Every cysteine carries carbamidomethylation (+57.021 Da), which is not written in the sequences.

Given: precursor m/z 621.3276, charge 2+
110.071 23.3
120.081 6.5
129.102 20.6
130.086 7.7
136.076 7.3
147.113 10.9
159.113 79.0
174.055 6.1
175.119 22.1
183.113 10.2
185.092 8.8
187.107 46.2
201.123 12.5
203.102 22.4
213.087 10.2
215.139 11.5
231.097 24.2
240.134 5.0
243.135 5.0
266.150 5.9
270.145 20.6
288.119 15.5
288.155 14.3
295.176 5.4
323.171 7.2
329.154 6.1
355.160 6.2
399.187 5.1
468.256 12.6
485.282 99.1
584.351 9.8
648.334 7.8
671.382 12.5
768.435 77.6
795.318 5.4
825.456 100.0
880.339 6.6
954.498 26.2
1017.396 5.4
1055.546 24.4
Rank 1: SVTEGPSVPAAAR (very strong, 99%)
Mods: none
Formula: C52H88N16O19
Theoretical neutral mass: 1240.6412 Da
Error: -0.4 ppm
Intensity explained: 81%
Backbone bonds with an ion: 8 of 12
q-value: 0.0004
Protein: Parafibromin (LOC118262617, A0A9R0EW25)
Position in protein: 369-381
Organism: Spodoptera frugiperda
Residues the ladder does not order: S1-V2, P9-A12
Annotation:
110.071 23.3 <none>
120.081 6.5 <none>
129.102 20.6 <none>
130.086 7.7 <none>
136.076 7.3 <none>
147.113 10.9 <none>
159.113 79.0 <a2>
174.055 6.1 <none>
175.119 22.1 <y1>
183.113 10.2 <int VT-H2O>
185.092 8.8 <int PS>
187.107 46.2 <b2>
201.123 12.5 <int VT>
203.102 22.4 <int TE-CO>
213.087 10.2 <int TE-H2O>
215.139 11.5 <none>
231.097 24.2 <int TE>
240.134 5.0 <int PAA>
243.135 5.0 <none>
266.150 5.9 <none>
270.145 20.6 <b3-H2O>
288.119 15.5 <int TEG>
288.155 14.3 <b3>
295.176 5.4 <none>
323.171 7.2 <none>
329.154 6.1 <none>
355.160 6.2 <none>
399.187 5.1 <b4-H2O>
468.256 12.6 <y5-NH3>
485.282 99.1 <y5>
584.351 9.8 <y6>
648.334 7.8 <none>
671.382 12.5 <y7>
768.435 77.6 <y8>
795.318 5.4 <none>
825.456 100.0 <y9>
880.339 6.6 <none>
954.498 26.2 <y10>
1017.396 5.4 <none>
1055.546 24.4 <y11>

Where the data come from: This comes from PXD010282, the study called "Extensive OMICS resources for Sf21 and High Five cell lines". The study covers Spodoptera frugiperda and Trichoplusia ni. Recorded for this sample: strain: Sf21; material: cells; extract: tryptic peptides, high pH reversed-phase prefractionated; method: MaxQuant Andromeda peak list, HCD FTMS. Enzyme: trypsin. These are deconvoluted peaks, so an ion of higher charge, the precursor included, can appear at its 1+ m/z.